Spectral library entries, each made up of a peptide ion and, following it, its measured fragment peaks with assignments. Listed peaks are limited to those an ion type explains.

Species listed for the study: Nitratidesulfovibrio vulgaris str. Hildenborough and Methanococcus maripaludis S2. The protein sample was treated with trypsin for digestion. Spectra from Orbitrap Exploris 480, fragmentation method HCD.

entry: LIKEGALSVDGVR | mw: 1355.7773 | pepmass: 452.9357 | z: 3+
• 158.094;10.0 y1-NH3+
• 175.120;53.5 y1+
• 199.181;25.0 a2+
• 331.210;75.1 y3+
• 446.238;100.0 y4+
• 545.307;46.1 y5+
• 565.813;20.8 y11++
• 612.376;25.9 b6+
• 632.339;74.3 y6+
• 873.478;11.1 y9+
• 1002.521;12.7 y10+
//
Reliability: very strong, 99%

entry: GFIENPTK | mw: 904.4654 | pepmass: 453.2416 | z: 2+
• 120.081;54.3 Imm-F
• 129.102;27.7 y1-H2O+
• 130.086;4.0 y1-NH3+
• 147.113;10.8 y1+
• 177.102;100.0 a2+
• 205.097;24.1 b2+
• 215.139;4.8 internal IE-CO
• 226.082;2.6 internal EN-H2O
• 243.134;6.1 internal IE
• 244.093;6.2 internal EN
• 248.160;4.6 y2+
• 327.203;6.0 y3-H2O+
• 345.215;51.1 y3+
• 351.197;7.0 y6++
• 357.178;4.7 internal IEN
• 441.243;3.2 y4-H2O+
• 459.257;31.7 y4+
• 570.290;15.1 y5-H2O+
• 588.299;66.4 y5+
• 683.369;4.3 y6-H2O+
• 701.384;91.7 y6+
//
Reliability: very strong, 99%

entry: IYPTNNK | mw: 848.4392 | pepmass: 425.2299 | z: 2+
• 129.103;72.5 y1-H2O+
• 130.087;9.2 y1-NH3+
• 136.076;75.0 Imm-Y
• 147.114;23.9 y1+
• 199.108;4.8 internal PT
• 244.131;3.3 y2-NH3+
• 249.161;65.6 a2+
• 261.158;11.6 y2+
• 277.159;10.0 b2+
• 287.155;32.5 y5++
• 358.177;4.8 y3-NH3+
• 375.202;9.7 y3+
• 416.226;9.3 parent-H2O++
• 416.720;5.3 parent-NH3++
• 427.197;5.8 internal PTNN
• 476.251;14.9 y4+
• 555.291;8.0 y5-H2O+
• 556.276;13.1 y5-NH3+
• 573.301;100.0 y5+
• 736.365;11.2 y6+
//
Reliability: very strong, 99%